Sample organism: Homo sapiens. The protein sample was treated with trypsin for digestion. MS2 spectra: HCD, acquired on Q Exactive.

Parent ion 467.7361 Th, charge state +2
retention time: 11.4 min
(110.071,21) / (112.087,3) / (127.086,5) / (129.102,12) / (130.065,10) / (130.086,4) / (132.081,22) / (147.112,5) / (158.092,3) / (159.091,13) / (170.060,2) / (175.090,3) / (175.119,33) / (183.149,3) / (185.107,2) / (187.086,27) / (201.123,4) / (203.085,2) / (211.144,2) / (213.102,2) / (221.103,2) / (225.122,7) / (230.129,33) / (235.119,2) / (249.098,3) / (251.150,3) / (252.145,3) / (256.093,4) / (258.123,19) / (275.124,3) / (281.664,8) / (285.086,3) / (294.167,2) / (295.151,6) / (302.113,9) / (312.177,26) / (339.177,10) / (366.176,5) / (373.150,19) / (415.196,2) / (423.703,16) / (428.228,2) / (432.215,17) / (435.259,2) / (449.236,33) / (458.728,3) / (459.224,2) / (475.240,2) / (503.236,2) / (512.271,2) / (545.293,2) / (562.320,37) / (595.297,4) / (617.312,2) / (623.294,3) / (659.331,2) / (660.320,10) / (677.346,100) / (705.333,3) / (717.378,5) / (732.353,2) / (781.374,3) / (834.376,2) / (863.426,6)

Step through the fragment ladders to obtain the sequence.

The neutral mass is 933.458 Da for the 2+ precursor at m/z 467.7361.

y-ion series, C-terminus onward, starting at 19.018 (water plus a proton):
y1 175.119: +156.101 = R
y2 312.177: +137.058 = H
y3 449.236: +137.059 = H
y4 562.320: +113.084 = L/I
y5 677.346: +115.026 = D
y6 863.426: +186.080 = W
Step from the last y ion to MH+: 71.04 = A

Take a proton (1.007) as the start and read the b series from the N-terminus:
b2 258.123: +257.116 = a gap, perhaps A + W, or E + Q
b3 373.150: +115.027 = D
b5 623.294: +250.144 = a gap, perhaps H + L/I
From the last b ion to the whole peptide (MH+, less water): 293.16 = a gap, perhaps H + R

For the matched peptide, AWDLHHR, the calculated mass is 933.457 Da. The ladders do not distinguish L from I.

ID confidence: near certain, 99%
Fragment assignments: imm(H) = 110.071 | imm(R-NH3) = 112.087 | y1-NH3+ = 158.092 | imm(W) = 159.091 | y1+ = 175.119 | a2+ = 230.129 | internal LH = 251.150 | b2+ = 258.123 | internal HH = 275.124 | y4++ = 281.664 | y2-H2O+ = 294.167 | y2-NH3+ = 295.151 | internal WD = 302.113 | y2+ = 312.177 | y5++ = 339.177 | internal DLH = 366.176 | b3+ = 373.150 | internal WDL = 415.196 | y6-NH3++ = 423.703 | y6++ = 432.215 | y3+ = 449.236 | p-H2O++ = 458.728 | p-NH3++ = 459.224 | internal DLHH = 503.236 | y4-NH3+ = 545.293 | y4+ = 562.320 | a5+ = 595.297 | b5+ = 623.294 | y5-H2O+ = 659.331 | y5-NH3+ = 660.320 | y5+ = 677.346 | y6+ = 863.426